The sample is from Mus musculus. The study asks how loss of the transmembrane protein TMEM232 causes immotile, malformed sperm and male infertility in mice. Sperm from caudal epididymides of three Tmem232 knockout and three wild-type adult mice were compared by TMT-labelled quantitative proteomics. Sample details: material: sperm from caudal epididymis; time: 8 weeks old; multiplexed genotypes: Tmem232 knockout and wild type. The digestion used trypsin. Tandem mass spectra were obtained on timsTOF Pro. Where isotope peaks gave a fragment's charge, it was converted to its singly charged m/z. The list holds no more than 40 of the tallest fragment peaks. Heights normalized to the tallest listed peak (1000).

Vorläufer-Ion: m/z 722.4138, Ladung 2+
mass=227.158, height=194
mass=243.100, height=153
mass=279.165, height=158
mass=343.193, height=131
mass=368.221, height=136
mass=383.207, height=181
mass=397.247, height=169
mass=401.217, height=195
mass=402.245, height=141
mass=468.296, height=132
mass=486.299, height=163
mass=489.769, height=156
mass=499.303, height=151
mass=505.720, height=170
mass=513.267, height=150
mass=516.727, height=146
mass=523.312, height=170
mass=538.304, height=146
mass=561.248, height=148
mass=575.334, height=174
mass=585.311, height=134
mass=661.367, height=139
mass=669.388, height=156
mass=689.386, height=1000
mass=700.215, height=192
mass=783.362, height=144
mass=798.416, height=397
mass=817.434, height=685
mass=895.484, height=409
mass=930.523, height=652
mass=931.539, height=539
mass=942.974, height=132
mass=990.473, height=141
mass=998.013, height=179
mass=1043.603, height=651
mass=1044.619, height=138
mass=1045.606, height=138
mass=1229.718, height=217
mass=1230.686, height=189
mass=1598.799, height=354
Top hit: LTWILQNLSEVK (90%)
PTMs: none | Calculated mass: 1442.8133 Da | Mass error: -0.2 ppm | Explained intensity: 36% | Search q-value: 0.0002 | Source protein: Glycerol kinase 5 (Gk5, Q8BX05) | Protein positions: 177-188 | Species: Mus musculus
Peak identities: b3-H2O 383.207; b3 401.217; y5 575.334; y6 689.386; y7 817.434; y8 930.523; y9 1043.603